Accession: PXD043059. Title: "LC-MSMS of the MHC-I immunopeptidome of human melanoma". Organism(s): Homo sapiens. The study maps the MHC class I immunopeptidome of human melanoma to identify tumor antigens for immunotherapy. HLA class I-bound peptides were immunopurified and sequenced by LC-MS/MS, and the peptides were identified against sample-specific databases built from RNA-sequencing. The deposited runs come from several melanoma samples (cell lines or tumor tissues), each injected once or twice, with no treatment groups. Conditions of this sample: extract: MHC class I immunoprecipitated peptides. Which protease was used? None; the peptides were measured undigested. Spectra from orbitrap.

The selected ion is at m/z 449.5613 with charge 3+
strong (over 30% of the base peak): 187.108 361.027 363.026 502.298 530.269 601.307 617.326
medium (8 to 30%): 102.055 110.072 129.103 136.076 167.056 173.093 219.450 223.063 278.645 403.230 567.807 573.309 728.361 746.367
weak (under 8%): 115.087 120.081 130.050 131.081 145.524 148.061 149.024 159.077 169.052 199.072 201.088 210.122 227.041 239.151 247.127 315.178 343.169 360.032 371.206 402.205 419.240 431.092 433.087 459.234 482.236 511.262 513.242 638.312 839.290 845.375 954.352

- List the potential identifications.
  ASRSQAEDVRVE (very high, 99%)

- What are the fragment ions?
  imm. E 102.055
y1-H2O 130.050
a2 131.081
y1 148.061
b2 159.077
internal-AE-CO 173.093
internal-AE 201.088
y2 247.127
b3 315.178
internal-DVR 371.206
b4 402.205
y3 403.230
internal-SRSQ 459.234
y4 502.298
b5-NH3 513.242
b5 530.269
a6 573.309
b6 601.307
y5 617.326
y11^2+ 638.312
y6-H2O 728.361
y6 746.367
b8 845.375

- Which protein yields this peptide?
  Isocitrate dehydrogenase [NAD] subunit beta, mitochondrial (IDH3B, O43837), residues 35 to 46.

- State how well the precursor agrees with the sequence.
  The expected m/z is 449.5601, making the error +2.6 ppm.

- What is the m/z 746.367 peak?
  The peak at m/z 746.367 belongs to y6, i.e. the last 6 residues (EDVRVE), charge 1+.